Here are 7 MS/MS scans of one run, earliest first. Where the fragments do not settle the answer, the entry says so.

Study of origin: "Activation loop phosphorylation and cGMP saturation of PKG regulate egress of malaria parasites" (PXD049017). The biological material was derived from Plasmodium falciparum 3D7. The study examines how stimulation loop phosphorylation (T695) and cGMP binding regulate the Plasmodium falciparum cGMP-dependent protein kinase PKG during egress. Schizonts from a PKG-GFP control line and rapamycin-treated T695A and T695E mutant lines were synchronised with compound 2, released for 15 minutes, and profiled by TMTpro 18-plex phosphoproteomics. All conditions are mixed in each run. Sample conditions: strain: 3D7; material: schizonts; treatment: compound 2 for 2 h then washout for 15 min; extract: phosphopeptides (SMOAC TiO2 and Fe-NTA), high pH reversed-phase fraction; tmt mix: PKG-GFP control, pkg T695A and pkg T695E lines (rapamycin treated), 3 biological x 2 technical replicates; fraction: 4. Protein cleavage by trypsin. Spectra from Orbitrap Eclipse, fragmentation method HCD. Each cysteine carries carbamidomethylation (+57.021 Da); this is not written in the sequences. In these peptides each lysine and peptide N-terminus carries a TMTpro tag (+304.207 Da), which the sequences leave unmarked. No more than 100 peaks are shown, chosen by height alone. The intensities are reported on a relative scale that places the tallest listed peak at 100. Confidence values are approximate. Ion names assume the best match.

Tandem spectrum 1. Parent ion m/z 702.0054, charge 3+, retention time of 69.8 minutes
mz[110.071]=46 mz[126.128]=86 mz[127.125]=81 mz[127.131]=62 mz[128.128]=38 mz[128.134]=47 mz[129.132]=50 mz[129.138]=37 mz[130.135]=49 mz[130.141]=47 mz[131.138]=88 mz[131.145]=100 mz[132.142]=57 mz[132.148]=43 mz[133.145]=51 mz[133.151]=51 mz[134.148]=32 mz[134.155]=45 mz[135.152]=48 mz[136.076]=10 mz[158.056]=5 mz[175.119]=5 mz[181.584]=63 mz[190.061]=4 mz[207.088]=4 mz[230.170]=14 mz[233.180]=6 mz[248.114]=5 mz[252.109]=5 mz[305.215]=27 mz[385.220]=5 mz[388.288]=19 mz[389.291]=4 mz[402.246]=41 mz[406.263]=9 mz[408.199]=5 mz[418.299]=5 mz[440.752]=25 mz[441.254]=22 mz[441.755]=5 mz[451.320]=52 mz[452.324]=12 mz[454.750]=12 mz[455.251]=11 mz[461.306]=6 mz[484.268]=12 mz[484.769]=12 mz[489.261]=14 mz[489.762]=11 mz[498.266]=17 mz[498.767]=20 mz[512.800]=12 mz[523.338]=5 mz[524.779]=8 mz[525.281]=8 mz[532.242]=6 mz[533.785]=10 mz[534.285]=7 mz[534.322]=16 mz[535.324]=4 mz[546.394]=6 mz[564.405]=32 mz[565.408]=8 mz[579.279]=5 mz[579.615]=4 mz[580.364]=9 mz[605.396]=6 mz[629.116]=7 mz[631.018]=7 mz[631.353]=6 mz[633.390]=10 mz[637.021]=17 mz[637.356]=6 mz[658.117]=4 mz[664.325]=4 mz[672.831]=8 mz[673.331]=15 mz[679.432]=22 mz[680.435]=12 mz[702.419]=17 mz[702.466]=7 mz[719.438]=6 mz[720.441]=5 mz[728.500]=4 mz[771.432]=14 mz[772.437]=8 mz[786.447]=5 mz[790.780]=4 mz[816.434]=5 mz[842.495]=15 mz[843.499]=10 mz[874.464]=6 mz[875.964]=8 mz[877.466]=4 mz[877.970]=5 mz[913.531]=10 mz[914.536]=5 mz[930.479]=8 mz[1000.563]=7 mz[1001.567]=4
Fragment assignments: y1 (451.320), y2 (564.405), y3 (679.432), y4 (842.495), y5 (913.531), b1 (406.263), b2 (534.322), b3 (633.390), y2-H2O (546.394), a3 (605.396), immonium H (110.071), immonium Y (136.076), tag ion (305.215), reporter ion (126.128), reporter ion (127.125), reporter ion (127.131), reporter ion (128.128), reporter ion (128.134), reporter ion (129.132), reporter ion (129.138), reporter ion (130.135), reporter ion (130.141), reporter ion (131.138), reporter ion (131.145), reporter ion (132.142), reporter ion (132.148), reporter ion (133.145), reporter ion (133.151), reporter ion (134.148), reporter ion (134.155), reporter ion (135.152), y1 M+1 (452.324), b2 M+1 (535.324), y2 M+1 (565.408), y3 M+1 (680.435), y4 M+1 (843.499), y5 M+1 (914.536)
Shortlist:
* TQVSS(+79.97)HS(+79.97)AYDLK | 40%
* TQVS(+79.97)S(+79.97)HSAYDLK | 35%
* TQVS(+79.97)SHS(+79.97)AYDLK | 25%
Organism: Plasmodium falciparum

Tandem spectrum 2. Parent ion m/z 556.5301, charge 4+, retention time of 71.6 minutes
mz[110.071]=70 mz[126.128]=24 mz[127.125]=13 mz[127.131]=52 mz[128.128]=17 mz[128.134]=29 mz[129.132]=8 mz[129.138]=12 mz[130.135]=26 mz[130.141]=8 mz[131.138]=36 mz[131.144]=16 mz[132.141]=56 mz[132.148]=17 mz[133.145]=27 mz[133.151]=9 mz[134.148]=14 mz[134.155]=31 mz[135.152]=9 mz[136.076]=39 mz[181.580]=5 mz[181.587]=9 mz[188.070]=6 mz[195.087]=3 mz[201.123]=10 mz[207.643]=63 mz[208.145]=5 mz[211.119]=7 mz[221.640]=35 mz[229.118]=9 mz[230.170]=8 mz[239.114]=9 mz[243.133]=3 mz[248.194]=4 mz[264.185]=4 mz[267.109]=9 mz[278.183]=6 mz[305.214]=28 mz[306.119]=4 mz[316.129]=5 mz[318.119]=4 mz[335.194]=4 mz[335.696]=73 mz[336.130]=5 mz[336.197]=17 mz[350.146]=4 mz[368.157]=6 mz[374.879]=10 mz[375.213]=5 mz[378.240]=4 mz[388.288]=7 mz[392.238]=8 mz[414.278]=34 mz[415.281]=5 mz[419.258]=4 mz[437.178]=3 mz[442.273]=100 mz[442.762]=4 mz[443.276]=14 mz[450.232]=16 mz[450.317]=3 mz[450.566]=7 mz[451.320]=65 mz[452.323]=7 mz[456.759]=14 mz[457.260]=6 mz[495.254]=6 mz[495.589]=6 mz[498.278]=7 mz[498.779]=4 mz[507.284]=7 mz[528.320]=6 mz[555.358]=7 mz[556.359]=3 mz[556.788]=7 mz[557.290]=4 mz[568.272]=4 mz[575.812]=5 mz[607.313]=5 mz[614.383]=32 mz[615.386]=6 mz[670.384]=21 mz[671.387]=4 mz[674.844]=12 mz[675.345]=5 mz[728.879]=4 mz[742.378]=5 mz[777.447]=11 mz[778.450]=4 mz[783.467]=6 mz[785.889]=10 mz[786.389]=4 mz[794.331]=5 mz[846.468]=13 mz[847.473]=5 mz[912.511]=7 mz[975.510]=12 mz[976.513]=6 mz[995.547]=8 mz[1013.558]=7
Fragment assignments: y1 (451.320), y2 (614.383), y3 (777.447), b1 (442.273), b1++ (221.640), b2++ (278.183), b3 (670.384), b3++ (335.696), b4 (783.467), b4++ (392.238), b5 (912.511), b5++ (456.759), b6 (1013.558), b6++ (507.284), b7++ (575.812), y4-H3PO4 (846.468), y5-H3PO4 (975.510), y7-H3PO4++ (607.313), y10-H3PO4++ (785.889), b6-H2O (995.547), b6-H2O++ (498.278), b9-H3PO4++ (674.844), a1 (414.278), int. LD-CO (201.123), int. TH-CO (211.119), int. LD (229.118), int. TH (239.114), int. LE (243.133), int. HE (267.109), int. ETH-H2O (350.146), int. ETH (368.157), immonium H (110.071), immonium Y (136.076), tag ion (305.214), reporter ion (126.128), reporter ion (127.125), reporter ion (127.131), reporter ion (128.128), reporter ion (128.134), reporter ion (129.132), reporter ion (129.138), reporter ion (130.135), reporter ion (130.141), reporter ion (131.138), reporter ion (131.144), reporter ion (132.141), reporter ion (132.148), reporter ion (133.145), reporter ion (133.151), reporter ion (134.148), reporter ion (134.155), reporter ion (135.152), b3++ M+1 (336.197), a1 M+1 (415.281), b1 M+1 (443.276), y1 M+1 (452.323), b5++ M+1 (457.260), b6-H2O++ M+1 (498.779), y2 M+1 (615.386), b3 M+1 (671.387), b9-H3PO4++ M+1 (675.345), y3 M+1 (778.450), y10-H3PO4++ M+1 (786.389), y4-H3PO4 M+1 (847.473), y5-H3PO4 M+1 (976.513)
Shortlist:
* HLDLETHES(+79.97)YYK | 99%
Molecular formula: C85[13C]14H150N19[15N]4O32P
Error: +0.3 ppm
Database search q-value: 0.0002
Organism: Plasmodium falciparum
Order taken from the database: E8-S9

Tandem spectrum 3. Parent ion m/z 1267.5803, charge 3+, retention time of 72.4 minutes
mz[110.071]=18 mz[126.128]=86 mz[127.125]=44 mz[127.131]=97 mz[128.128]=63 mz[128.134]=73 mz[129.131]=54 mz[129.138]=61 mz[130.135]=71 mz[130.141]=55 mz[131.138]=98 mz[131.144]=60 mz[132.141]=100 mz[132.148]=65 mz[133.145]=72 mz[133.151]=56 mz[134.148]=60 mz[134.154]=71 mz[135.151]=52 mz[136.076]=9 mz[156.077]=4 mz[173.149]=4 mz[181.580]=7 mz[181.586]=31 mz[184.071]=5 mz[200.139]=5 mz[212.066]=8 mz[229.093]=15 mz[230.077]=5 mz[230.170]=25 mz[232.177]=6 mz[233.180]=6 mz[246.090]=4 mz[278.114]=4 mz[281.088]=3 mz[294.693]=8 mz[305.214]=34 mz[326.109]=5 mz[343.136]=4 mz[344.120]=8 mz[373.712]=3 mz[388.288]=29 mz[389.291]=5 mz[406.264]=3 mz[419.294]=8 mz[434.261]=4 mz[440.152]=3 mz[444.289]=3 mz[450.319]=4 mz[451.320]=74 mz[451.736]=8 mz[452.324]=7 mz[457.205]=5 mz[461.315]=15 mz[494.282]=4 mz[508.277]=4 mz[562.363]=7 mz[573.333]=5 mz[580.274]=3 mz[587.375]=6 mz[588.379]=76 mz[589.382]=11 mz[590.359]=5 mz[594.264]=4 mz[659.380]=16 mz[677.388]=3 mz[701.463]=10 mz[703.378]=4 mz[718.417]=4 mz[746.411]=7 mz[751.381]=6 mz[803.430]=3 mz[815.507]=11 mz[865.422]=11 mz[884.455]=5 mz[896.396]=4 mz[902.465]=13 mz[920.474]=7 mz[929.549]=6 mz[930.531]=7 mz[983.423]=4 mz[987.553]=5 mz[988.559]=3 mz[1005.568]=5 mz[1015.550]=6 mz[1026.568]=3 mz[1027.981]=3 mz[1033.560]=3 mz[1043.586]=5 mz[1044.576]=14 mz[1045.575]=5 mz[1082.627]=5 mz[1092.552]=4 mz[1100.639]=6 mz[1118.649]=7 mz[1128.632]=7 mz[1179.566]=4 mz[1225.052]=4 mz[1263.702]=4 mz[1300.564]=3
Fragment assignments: y1 (451.320), y2 (588.379), y2++ (294.693), y3 (701.463), y4 (815.507), y5 (929.549), y6 (1043.586), b1 (461.315), b2 (590.359), b3 (677.388), y6-NH3 (1026.568), b2-NH3 (573.333), b3-H2O (659.380), b4-H3PO4 (746.411), b4-H3PO4++ (373.712), b5-H2O++ (457.205), b6-H3PO4 (920.474), b7-H3PO4 (1033.560), a2 (562.363), int. NNN (343.136), immonium H (110.071), immonium Y (136.076), tag ion (305.214), reporter ion (126.128), reporter ion (127.125), reporter ion (127.131), reporter ion (128.128), reporter ion (128.134), reporter ion (129.131), reporter ion (129.138), reporter ion (130.135), reporter ion (130.141), reporter ion (131.138), reporter ion (131.144), reporter ion (132.141), reporter ion (132.148), reporter ion (133.145), reporter ion (133.151), reporter ion (134.148), reporter ion (134.154), reporter ion (135.151), y1 M+1 (452.324), y2 M+1 (589.382)
Shortlist:
* RESS(+79.97)SSLLY(+79.97)NNNNNNNMNNINNNIHK | 40%
* RESSSS(+79.97)LLY(+79.97)NNNNNNNMNNINNNIHK | 35%
* RES(+79.97)SSSLLY(+79.97)NNNNNNNMNNINNNIHK | 5%

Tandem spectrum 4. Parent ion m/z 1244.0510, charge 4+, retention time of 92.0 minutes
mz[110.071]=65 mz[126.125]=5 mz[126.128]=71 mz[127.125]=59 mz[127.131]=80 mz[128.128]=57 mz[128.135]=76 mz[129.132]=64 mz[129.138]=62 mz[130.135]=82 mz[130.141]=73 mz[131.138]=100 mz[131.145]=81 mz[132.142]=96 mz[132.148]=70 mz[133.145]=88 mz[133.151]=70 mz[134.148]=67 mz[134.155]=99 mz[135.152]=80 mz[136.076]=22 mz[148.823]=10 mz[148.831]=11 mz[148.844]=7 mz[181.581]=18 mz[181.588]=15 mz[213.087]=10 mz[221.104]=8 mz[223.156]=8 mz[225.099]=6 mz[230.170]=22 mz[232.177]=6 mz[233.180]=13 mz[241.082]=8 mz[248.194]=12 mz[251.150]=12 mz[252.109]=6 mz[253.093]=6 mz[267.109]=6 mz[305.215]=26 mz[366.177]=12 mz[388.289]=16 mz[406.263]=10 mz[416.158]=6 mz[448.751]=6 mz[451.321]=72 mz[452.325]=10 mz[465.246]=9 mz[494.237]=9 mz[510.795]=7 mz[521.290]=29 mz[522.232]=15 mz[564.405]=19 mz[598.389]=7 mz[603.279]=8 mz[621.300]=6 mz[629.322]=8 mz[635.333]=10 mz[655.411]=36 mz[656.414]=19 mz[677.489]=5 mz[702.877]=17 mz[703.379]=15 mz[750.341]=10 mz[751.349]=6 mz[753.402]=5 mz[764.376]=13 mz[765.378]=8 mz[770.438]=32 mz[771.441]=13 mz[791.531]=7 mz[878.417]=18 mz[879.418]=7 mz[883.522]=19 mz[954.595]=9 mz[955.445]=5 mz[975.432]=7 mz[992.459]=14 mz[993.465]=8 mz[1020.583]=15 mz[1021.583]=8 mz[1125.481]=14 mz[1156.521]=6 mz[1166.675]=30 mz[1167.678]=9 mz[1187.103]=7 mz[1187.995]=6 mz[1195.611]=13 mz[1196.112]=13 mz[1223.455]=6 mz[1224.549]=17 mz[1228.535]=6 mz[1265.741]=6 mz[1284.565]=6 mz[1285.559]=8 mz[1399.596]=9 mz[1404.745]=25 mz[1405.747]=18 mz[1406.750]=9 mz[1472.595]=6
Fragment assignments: y1 (451.321), y2 (598.389), y3 (655.411), y4 (770.438), y5 (883.522), y6 (1020.583), y6++ (510.795), y10 (1404.745), y10++ (702.877), y11++ (753.402), b1 (406.263), b2 (521.290), b3 (635.333), b4 (764.376), b5 (878.417), b6 (992.459), b8 (1284.565), b9 (1399.596), b6-NH3 (975.432), int. HL-CO (223.156), int. DH-CO (225.099), int. HL (251.150), int. HN (252.109), int. DH (253.093), int. EH (267.109), int. DHL (366.177), int. YDH (416.158), int. PGTEH (522.232), immonium H (110.071), immonium Y (136.076), tag ion (305.215), reporter ion (126.125), reporter ion (126.128), reporter ion (127.125), reporter ion (127.131), reporter ion (128.128), reporter ion (128.135), reporter ion (129.132), reporter ion (129.138), reporter ion (130.135), reporter ion (130.141), reporter ion (131.138), reporter ion (131.145), reporter ion (132.142), reporter ion (132.148), reporter ion (133.145), reporter ion (133.151), reporter ion (134.148), reporter ion (134.155), reporter ion (135.152), y1 M+1 (452.325), y3 M+1 (656.414), y10++ M+1 (703.379), b4 M+1 (765.378), y4 M+1 (771.441), b5 M+1 (879.418), b6 M+1 (993.465), y6 M+1 (1021.583), b8 M+1 (1285.559), y10 M+1 (1405.747), y10 M+2 (1406.750)
Shortlist:
* TDNENNYEDDNVM(+15.99)HNQS(+79.97)DYQYDHLLTPGTEHLDGFK | 60%
* TDNENNYEDDNVM(+15.99)HNQSDYQYDHLLT(+79.97)PGTEHLDGFK | 25%
* TDNENNYEDDNVM(+15.99)HNQSDY(+79.97)QYDHLLTPGTEHLDGFK | 5%
* TDNENNYEDDNVM(+15.99)HNQSDYQY(+79.97)DHLLTPGTEHLDGFK | 5%
Organism: Plasmodium falciparum

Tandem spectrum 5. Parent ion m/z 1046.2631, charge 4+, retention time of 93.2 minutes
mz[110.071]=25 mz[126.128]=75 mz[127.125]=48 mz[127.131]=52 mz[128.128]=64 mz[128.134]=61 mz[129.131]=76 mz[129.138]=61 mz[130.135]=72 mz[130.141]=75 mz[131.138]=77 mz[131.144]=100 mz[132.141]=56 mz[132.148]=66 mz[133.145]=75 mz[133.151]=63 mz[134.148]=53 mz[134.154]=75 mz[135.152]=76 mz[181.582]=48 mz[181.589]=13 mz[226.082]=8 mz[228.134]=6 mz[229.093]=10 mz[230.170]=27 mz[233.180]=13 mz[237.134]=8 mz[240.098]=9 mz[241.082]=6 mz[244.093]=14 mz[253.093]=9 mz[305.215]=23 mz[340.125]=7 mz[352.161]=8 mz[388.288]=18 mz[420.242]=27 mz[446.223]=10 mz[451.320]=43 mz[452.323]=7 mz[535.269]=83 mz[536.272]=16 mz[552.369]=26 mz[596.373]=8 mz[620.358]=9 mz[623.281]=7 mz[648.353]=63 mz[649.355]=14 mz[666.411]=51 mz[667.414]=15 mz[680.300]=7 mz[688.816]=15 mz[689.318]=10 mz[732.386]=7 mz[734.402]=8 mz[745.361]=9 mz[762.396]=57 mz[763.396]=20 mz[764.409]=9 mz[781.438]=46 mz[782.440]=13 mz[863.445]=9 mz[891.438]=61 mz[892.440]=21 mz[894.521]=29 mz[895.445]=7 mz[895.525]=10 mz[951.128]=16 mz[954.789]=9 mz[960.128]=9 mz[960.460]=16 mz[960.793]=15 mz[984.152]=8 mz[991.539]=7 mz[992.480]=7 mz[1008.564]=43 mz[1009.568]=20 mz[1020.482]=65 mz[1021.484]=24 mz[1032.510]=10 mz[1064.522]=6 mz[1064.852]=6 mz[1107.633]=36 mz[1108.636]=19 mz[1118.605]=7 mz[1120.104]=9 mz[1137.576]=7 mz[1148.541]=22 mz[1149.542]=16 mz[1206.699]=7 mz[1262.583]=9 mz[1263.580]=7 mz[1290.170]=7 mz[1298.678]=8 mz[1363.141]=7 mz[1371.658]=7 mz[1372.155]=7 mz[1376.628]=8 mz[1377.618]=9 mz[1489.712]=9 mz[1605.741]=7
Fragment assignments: y1 (451.320), y2 (552.369), y3 (666.411), y4 (781.438), y5 (894.521), y6 (1008.564), y7 (1107.633), y8 (1206.699), b1 (420.242), b2 (535.269), b3 (648.353), b4 (762.396), b5 (891.438), b6 (1020.482), b7 (1148.541), b8 (1262.583), b9 (1376.628), b10 (1489.712), y4-NH3 (764.409), y6-NH3 (991.539), a3 (620.358), a4 (734.402), a5 (863.445), a6 (992.480), int. NE-H2O (226.082), int. IN (228.134), int. NN (229.093), int. HV (237.134), int. NE (244.093), int. DH (253.093), int. DHV (352.161), int. YK (596.373), immonium H (110.071), tag ion (305.215), reporter ion (126.128), reporter ion (127.125), reporter ion (127.131), reporter ion (128.128), reporter ion (128.134), reporter ion (129.131), reporter ion (129.138), reporter ion (130.135), reporter ion (130.141), reporter ion (131.138), reporter ion (131.144), reporter ion (132.141), reporter ion (132.148), reporter ion (133.145), reporter ion (133.151), reporter ion (134.148), reporter ion (134.154), reporter ion (135.152), y1 M+1 (452.323), b2 M+1 (536.272), b3 M+1 (649.355), y3 M+1 (667.414), b4 M+1 (763.396), y4 M+1 (782.440), b5 M+1 (892.440), y5 M+1 (895.525), y6 M+1 (1009.568), b6 M+1 (1021.484), y7 M+1 (1108.636), b7 M+1 (1149.542), b8 M+1 (1263.580)
Shortlist:
* DDINEEQNNIDEIYKS(+79.97)DDHVVNLDNTK | 98%
Molecular formula: C156[13C]21H281N40[15N]6O67P
Error: -0.6 ppm
Organism: Plasmodium falciparum
Order taken from the database: D11-H19

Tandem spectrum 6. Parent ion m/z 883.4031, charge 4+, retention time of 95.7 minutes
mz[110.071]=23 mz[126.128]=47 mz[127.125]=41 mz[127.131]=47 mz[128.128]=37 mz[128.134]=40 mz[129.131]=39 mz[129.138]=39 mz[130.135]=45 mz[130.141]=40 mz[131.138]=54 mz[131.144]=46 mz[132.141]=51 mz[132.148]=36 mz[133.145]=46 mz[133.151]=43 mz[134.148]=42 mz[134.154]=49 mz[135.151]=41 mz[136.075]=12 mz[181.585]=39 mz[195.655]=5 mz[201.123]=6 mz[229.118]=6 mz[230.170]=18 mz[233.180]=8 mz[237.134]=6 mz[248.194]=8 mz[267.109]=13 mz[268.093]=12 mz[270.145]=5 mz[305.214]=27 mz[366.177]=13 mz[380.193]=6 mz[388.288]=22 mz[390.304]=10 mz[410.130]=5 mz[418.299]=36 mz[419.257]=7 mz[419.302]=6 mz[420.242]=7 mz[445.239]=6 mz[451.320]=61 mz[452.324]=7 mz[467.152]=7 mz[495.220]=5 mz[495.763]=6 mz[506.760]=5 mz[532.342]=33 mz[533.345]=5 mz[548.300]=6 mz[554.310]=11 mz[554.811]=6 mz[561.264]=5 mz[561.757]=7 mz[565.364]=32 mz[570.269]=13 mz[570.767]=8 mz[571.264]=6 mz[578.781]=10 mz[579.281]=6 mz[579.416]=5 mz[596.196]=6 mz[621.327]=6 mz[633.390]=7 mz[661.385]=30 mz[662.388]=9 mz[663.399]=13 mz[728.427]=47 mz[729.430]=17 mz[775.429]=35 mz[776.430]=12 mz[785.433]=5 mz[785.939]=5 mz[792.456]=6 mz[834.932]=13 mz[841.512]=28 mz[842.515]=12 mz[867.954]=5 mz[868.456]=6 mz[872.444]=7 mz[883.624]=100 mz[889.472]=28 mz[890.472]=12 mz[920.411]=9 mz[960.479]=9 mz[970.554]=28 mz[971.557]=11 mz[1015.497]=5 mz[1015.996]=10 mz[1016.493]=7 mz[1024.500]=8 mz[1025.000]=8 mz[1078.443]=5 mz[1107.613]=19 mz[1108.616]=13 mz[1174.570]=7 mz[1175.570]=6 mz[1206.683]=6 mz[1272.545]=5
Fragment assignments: y1 (451.320), y2 (565.364), y3 (728.427), y4 (841.512), y5 (970.554), y6 (1107.613), y6++ (554.310), y7 (1206.683), y12++ (867.954), b1 (418.299), b2 (532.342), b3 (661.385), b4 (775.429), b5 (889.472), b8 (1272.545), y15-H3PO4++ (1024.500), b5-NH3 (872.444), b8-H3PO4 (1174.570), a1 (390.304), a3 (633.390), int. DI-CO (201.123), int. DI (229.118), int. VH (237.134), int. HE (267.109), int. EVH (366.177), int. HEI (380.193), int. IES(+79.97) (410.130), int. EVHE (495.220), immonium H (110.071), immonium Y (136.075), tag ion (305.214), reporter ion (126.128), reporter ion (127.125), reporter ion (127.131), reporter ion (128.128), reporter ion (128.134), reporter ion (129.131), reporter ion (129.138), reporter ion (130.135), reporter ion (130.141), reporter ion (131.138), reporter ion (131.144), reporter ion (132.141), reporter ion (132.148), reporter ion (133.145), reporter ion (133.151), reporter ion (134.148), reporter ion (134.154), reporter ion (135.151), b1 M+1 (419.302), y1 M+1 (452.324), b2 M+1 (533.345), y6++ M+1 (554.811), b3 M+1 (662.388), y3 M+1 (729.430), b4 M+1 (776.430), y4 M+1 (842.515), y12++ M+1 (868.456), b5 M+1 (890.472), y5 M+1 (971.557), y15-H3PO4++ M+1 (1025.000), y6 M+1 (1108.616), b8-H3PO4 M+1 (1175.570)
Shortlist:
* INENNTS(+79.97)DIES(+79.97)DNGEVEVHEIYNK | 95%
Molecular formula: C130[13C]14H228N34[15N]4O60P2
Error: +1.4 ppm
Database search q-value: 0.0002
Organism: Plasmodium falciparum
Order taken from the database: T6-D8, I9-D12, N13-E17

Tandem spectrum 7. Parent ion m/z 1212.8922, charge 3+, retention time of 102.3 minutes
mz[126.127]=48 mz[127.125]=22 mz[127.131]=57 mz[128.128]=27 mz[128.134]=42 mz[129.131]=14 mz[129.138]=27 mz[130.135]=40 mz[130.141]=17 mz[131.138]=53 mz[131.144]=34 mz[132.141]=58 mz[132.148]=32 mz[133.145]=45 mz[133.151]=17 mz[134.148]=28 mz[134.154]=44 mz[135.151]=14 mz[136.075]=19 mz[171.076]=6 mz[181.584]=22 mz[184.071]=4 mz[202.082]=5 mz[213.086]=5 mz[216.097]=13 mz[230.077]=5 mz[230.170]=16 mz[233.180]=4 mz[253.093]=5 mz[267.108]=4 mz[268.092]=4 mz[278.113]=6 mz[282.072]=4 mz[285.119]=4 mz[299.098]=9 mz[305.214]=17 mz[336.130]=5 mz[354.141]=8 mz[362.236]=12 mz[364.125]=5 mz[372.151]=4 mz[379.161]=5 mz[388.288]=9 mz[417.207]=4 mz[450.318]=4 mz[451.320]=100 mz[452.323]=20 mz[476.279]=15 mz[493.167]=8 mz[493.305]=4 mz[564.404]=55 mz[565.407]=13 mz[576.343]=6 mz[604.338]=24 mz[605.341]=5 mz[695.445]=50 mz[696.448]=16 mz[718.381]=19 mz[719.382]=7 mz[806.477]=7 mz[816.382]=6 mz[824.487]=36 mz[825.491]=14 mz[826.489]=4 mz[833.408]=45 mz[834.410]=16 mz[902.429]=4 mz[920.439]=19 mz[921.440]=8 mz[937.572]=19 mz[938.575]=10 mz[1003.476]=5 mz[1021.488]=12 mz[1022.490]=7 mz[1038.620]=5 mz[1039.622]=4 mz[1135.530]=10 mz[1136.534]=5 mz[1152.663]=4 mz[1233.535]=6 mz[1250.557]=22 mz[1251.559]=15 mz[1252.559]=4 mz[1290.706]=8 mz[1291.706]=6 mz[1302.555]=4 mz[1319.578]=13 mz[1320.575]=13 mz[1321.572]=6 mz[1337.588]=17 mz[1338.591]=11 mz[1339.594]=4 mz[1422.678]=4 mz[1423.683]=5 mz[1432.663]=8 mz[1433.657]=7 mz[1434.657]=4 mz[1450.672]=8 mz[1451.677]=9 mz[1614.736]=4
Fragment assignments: y1 (451.320), y2 (564.404), y3 (695.445), y4 (824.487), y5 (937.572), y6 (1038.620), y7 (1152.663), b1 (362.236), b2 (476.279), b3 (604.338), b4 (718.381), b5 (833.408), b6 (920.439), b7 (1021.488), b8 (1135.530), b9 (1250.557), b10 (1337.588), b11 (1450.672), y4-H2O (806.477), b5-NH3 (816.382), b6-H2O (902.429), b7-H2O (1003.476), b9-NH3 (1233.535), b10-H2O (1319.578), b11-H2O (1432.663), a3 (576.343), a11 (1422.678), int. SN-H2O (184.071), int. SN (202.082), int. TN (216.097), int. ND (230.077), int. YN (278.113), int. YNT (379.161), immonium Y (136.075), tag ion (305.214), reporter ion (126.127), reporter ion (127.125), reporter ion (127.131), reporter ion (128.128), reporter ion (128.134), reporter ion (129.131), reporter ion (129.138), reporter ion (130.135), reporter ion (130.141), reporter ion (131.138), reporter ion (131.144), reporter ion (132.141), reporter ion (132.148), reporter ion (133.145), reporter ion (133.151), reporter ion (134.148), reporter ion (134.154), reporter ion (135.151), y1 M+1 (452.323), y2 M+1 (565.407), b3 M+1 (605.341), y3 M+1 (696.448), b4 M+1 (719.382), y4 M+1 (825.491), y4 M+2 (826.489), b5 M+1 (834.410), b6 M+1 (921.440), y5 M+1 (938.575), b7 M+1 (1022.490), y6 M+1 (1039.622), b8 M+1 (1136.534), b9 M+1 (1251.559), b9 M+2 (1252.559), b10-H2O M+1 (1320.575), b10-H2O M+2 (1321.572), b10 M+1 (1338.591), b10 M+2 (1339.594), a11 M+1 (1423.683), b11-H2O M+1 (1433.657), b11-H2O M+2 (1434.657), b11 M+1 (1451.677)
Shortlist:
* GNQNDSTNDSIYNTSSNNSS(+79.97)NTLEMLK | 35%
* GNQNDSTNDSIYNTSSNNS(+79.97)SNTLEMLK | 30%
* GNQNDSTNDSIYNTS(+79.97)SNNSSNTLEMLK | 10%
* GNQNDSTNDSIYNTSS(+79.97)NNSSNTLEMLK | 10%
Organism: Plasmodium falciparum